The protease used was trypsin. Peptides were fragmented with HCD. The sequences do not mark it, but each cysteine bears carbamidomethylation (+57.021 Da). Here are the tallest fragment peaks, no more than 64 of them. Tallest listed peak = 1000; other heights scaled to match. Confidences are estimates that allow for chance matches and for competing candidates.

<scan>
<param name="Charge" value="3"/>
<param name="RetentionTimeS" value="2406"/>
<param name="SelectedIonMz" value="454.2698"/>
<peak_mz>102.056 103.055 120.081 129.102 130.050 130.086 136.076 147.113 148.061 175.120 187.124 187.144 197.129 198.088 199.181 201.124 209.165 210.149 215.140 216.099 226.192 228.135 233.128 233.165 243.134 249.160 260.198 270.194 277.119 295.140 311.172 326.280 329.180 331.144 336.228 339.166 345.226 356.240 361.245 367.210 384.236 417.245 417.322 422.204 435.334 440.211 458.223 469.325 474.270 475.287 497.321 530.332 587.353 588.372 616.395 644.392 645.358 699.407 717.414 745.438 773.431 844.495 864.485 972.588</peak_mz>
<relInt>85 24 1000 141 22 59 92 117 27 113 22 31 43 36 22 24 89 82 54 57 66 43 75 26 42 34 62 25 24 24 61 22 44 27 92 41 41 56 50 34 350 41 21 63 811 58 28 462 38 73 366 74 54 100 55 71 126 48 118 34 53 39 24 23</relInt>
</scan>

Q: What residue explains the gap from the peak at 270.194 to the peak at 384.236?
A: That is a gap of 114.042, so it matches asparagine (N) (residue mass 114.043).

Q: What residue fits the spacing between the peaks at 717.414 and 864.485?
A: The spacing of 147.071 matches phenylalanine (F), whose residue mass is 147.068.

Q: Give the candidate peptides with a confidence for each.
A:
#1 RLNLFEINTIK, near certain, 99%

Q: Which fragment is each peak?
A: imm. E (102.056) | imm. F (120.081) | y1-H2O (129.102) | y1-NH3 (130.086) | y1 (147.113) | int. TI-CO (187.144) | int. TI-H2O (197.129) | int. NT-H2O (198.088) | int. TI (215.140) | int. NT (216.099) | int. LN (228.135) | int. EI (243.134) | b4²⁺ (249.160) | y2 (260.198) | b2 (270.194) | int. FE (277.119) | int. INT-H2O (311.172) | int. INT (329.180) | a3 (356.240) | y3 (361.245) | b3-NH3 (367.210) | b3 (384.236) | int. EINT (458.223) | a4 (469.325) | y4 (475.287) | b4 (497.321) | y5 (588.372) | a5 (616.395) | b5 (644.392) | y6-H2O (699.407) | y6 (717.414) | a6 (745.438) | b6 (773.431) | y7 (864.485)

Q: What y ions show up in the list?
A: y1, y2, y3, y4, y5, y6 and y7.

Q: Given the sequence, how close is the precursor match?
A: Since the calculated m/z is 454.2698, the error works out to +0.1 ppm.

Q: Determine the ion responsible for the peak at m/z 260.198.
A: At m/z 260.198: y2, corresponding to the last 2 residues (IK), charge 1+.